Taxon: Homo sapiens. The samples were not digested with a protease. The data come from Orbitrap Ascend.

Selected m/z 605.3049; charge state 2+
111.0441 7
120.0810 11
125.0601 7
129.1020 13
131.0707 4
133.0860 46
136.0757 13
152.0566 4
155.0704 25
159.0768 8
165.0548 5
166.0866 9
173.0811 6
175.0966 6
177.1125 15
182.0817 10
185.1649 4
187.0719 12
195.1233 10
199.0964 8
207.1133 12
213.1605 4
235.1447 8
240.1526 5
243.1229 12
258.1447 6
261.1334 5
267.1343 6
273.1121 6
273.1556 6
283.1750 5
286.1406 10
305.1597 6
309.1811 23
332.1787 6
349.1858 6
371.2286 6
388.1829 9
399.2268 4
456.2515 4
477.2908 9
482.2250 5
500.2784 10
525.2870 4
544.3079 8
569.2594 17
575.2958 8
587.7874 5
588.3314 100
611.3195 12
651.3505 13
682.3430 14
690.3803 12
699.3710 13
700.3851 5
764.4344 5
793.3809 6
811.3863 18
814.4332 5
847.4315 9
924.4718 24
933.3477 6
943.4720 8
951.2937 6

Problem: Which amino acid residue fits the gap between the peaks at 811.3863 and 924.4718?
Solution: They sit 113.0855 apart, and that matches leucine or isoleucine (L/I) (residue mass 113.0841).

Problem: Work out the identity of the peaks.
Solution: 924.47 -> y8, 811.39 -> y7, 569.26 -> y5, 682.34 -> y6, 136.08 -> imm(Y), 187.07 -> b2, 286.14 -> b3, 182.08 -> y1, 388.18 -> int. SGKD, 159.08 -> a2, 258.14 -> a3, 793.38 -> y7-18, 371.23 -> a4, 273.16 -> int. SGK, 482.23 -> y4, 399.23 -> b4

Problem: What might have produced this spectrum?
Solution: {"GEVLEISGKDY": 0.99}

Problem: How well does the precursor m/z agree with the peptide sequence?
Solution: The mass error is +2.3 ppm, as the calculated m/z is 605.3035.

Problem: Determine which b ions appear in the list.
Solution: b2, b3 and b4.